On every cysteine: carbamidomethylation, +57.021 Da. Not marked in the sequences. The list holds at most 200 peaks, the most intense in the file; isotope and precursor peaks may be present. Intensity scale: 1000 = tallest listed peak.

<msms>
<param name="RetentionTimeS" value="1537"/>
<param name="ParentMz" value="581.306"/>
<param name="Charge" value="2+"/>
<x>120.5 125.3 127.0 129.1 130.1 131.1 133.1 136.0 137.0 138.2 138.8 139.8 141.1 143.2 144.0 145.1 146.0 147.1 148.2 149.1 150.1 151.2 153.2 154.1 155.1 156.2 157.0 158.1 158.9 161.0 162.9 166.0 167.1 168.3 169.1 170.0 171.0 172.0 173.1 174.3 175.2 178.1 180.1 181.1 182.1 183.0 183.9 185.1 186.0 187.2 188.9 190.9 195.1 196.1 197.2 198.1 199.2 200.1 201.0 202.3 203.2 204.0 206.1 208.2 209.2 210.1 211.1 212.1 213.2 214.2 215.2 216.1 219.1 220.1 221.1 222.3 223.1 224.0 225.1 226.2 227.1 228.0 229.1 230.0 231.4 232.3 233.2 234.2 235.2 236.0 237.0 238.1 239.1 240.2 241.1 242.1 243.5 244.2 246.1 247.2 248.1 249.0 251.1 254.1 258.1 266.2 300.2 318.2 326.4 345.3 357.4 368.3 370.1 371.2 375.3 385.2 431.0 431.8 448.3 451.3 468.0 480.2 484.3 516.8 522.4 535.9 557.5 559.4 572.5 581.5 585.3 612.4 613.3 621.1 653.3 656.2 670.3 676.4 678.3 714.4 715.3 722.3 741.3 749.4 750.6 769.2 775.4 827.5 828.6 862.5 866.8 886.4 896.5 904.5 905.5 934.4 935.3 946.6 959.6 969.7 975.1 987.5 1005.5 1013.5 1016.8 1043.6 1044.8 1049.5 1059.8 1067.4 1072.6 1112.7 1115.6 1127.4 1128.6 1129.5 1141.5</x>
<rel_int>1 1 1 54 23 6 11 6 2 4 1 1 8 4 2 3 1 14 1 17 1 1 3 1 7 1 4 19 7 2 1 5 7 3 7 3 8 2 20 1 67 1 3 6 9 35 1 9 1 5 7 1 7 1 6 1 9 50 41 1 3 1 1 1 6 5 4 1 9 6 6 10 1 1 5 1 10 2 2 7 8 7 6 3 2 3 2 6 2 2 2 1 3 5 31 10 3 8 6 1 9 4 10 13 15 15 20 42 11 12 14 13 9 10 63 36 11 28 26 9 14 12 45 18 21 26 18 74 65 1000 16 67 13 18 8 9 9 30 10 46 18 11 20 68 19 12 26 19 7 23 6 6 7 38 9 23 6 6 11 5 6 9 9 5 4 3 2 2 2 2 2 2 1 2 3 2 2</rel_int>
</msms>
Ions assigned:
175.2 → y1
448.3 → y3
676.4 → y5
775.4 → y6
904.5 → y7
258.1 → b2
585.3 → b5
714.4 → b6
827.5 → b7
987.5 → b8
158.1 → y1-NH3
1043.6 → y8-NH3
240.2 → b2-H2O
241.1 → b2-NH3
370.1 → b3-NH3
572.5 → parent-H2O++
715.3 → b6 13C
828.6 → b7 13C
905.5 → y7 13C
Putative IDs:
#1 TREVVEICR - very strong
Modifications: only the fixed ones | Formula: C47H84N16O16S | Theoretical neutral mass: 1160.5972 Da | Cleavages seen: 7 of 8 | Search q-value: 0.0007 | Stretches of unproven order: T1-R2

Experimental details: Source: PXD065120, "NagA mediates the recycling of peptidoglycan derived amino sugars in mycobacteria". Sampled organism(s): Mycolicibacterium smegmatis. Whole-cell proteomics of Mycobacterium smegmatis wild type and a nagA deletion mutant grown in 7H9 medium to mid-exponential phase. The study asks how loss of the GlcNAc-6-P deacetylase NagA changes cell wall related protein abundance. Conditions of this sample: material: whole cells; medium: Middlebrook 7H9; time: mid-exponential phase (OD600 0.8); genotype: nagA deletion mutant. The proteins underwent trypsin digestion. Spectrometer: Orbitrap Fusion. Fragment m/z values are accurate only to about 0.5.